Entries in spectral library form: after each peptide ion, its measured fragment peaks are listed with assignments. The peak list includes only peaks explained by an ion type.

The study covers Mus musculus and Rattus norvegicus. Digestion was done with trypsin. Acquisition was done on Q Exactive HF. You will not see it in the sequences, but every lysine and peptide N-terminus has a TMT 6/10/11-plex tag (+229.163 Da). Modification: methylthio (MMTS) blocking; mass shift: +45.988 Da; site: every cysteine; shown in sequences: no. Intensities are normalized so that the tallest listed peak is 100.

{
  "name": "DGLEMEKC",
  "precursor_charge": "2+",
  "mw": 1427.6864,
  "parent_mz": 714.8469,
  "msms": [[1084.50,12,"y7"],[914.39,8,"y5"],[904.43,10,"b6"],[785.35,13,"y4"],[775.38,11,"b5"],[654.31,4,"y3"],[644.34,28,"b4"],[631.34,8,"b7^2+"],[616.35,10,"a4"],[525.27,13,"y2"],[515.30,21,"b3"],[487.30,18,"a3"],[402.22,24,"b2"],[374.22,7,"a2"],[345.20,28,"b1"],[317.20,4,"a1"],[230.17,100,"intact tag"]]
}
Chance of being right: 99%

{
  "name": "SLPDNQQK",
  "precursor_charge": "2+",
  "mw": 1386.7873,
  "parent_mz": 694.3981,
  "msms": [[958.51,52,"y6"],[756.40,4,"b5"],[746.43,36,"y4"],[685.89,20,"prec-NH3^2+"],[685.40,13,"prec-H2O^2+"],[642.36,30,"b4"],[504.33,6,"y2"],[430.28,30,"b2"],[402.29,23,"a2"],[376.27,18,"y1"],[327.13,3,"int. PDN"],[317.20,63,"b1"],[289.21,23,"a1"],[230.17,100,"intact tag"],[213.09,4,"int. PD"]]
}
Chance of being right: 99%

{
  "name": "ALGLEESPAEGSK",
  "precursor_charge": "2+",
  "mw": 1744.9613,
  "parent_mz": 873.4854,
  "msms": [[929.51,11,"b7"],[817.46,22,"y6"],[713.44,8,"b5"],[584.39,10,"b4"],[520.32,20,"y3"],[471.31,28,"b3"],[414.29,25,"b2"],[376.27,8,"y1"],[301.21,35,"b1"],[273.21,26,"a1"],[230.17,100,"intact tag"]]
}
Chance of being right: 99%